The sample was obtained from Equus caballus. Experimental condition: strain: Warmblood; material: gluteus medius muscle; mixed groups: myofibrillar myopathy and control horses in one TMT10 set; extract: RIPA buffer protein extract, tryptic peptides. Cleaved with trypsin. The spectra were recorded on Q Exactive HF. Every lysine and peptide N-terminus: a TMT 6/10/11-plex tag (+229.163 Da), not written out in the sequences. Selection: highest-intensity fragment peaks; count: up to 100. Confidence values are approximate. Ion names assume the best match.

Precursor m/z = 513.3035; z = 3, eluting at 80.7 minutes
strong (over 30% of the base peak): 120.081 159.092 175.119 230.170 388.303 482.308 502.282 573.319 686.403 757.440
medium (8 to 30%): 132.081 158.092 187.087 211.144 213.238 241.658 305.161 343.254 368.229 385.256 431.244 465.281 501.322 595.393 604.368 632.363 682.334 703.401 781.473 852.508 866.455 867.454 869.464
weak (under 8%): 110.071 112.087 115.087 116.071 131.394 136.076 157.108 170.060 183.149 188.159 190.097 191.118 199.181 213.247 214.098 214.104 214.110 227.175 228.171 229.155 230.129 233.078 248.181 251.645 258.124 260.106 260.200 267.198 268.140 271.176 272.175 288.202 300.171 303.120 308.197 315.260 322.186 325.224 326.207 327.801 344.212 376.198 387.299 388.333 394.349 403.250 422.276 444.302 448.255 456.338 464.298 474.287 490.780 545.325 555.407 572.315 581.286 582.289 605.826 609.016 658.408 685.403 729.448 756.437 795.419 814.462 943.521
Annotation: immonium R-NH3 (112.09), y(1)-H2O (157.11), y(1)-NH3 (158.09), immonium W (159.09), y(1) (175.12), internal LP-CO (183.15), internal LP (211.14), internal AW-CO (230.13), cleaved tag (230.17), y(4)²⁺ (241.66), internal AW (258.12), y(2)-NH3 (271.18), internal WL-CO (272.18), y(2) (288.20), internal WL (300.17), internal LPP (308.20), b(1) (344.21), y(3)-NH3 (368.23), y(3) (385.26), a(2) (403.25), b(2) (431.24), y(4)-H2O (464.30), y(4)-NH3 (465.28), a(3) (474.29), y(4) (482.31), b(3) (502.28), a(4) (545.33), b(4) (573.32), y(5) (595.39), a(5) (658.41), b(5) (686.40), a(6) (729.45), b(6) (757.44), y(6) (781.47), y(7) (852.51), b(7) (943.52)
First choice: NSAALAWLPPLR
Confidence in the match: 99%
Calculated mass: 1536.8979 Da
Precursor mass error: -6.0 ppm
Matched intensity: 61%
Protein: Titin (TTN, A0A5F5PKC5)
Protein's organism: Equus caballus
Precursor neutral mass: 1536.889 Da
Order taken from the database: none